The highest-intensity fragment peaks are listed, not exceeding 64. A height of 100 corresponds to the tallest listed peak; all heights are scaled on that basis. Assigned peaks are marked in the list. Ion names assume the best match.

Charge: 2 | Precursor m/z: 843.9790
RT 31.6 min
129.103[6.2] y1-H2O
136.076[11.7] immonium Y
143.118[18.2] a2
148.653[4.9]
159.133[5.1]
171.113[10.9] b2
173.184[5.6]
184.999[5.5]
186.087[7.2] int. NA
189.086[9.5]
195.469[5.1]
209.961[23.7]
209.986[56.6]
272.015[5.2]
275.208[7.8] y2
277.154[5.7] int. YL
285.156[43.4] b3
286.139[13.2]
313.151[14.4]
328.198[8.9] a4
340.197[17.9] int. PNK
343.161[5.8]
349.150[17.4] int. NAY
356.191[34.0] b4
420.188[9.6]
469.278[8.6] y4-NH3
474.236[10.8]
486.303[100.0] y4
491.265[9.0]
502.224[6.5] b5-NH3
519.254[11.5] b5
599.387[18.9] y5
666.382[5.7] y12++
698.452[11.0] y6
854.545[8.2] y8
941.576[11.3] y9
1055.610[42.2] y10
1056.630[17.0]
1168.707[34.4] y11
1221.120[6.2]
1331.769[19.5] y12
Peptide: AVNAYLNSGVVLPNKK
Estimated confidence: high, 99%
PTMs: none
Elemental formula: C76H127N21O22
Theoretical neutral mass: 1685.9465 Da
Matched intensity: 69%
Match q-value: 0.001
Protein match: Peptidase S53 domain-containing protein (DDB_G0290333, Q54G77)
Residues: 458-473
Organism: Dictyostelium discoideum
Precursor neutral mass: 1685.943 Da
Residues whose order the peaks leave open: A1-V2, G9-V10, P13-N14

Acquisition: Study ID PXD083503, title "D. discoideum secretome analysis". organism=Dictyostelium discoideum. Experimental condition: material: culture supernatant (secretome); treatment: starvation; time: 6 h; medium: phosphate buffer-sorbitol with 100 µM CaCl2. Peptides were produced with trypsin as the protease. The instrument used was Q Exactive.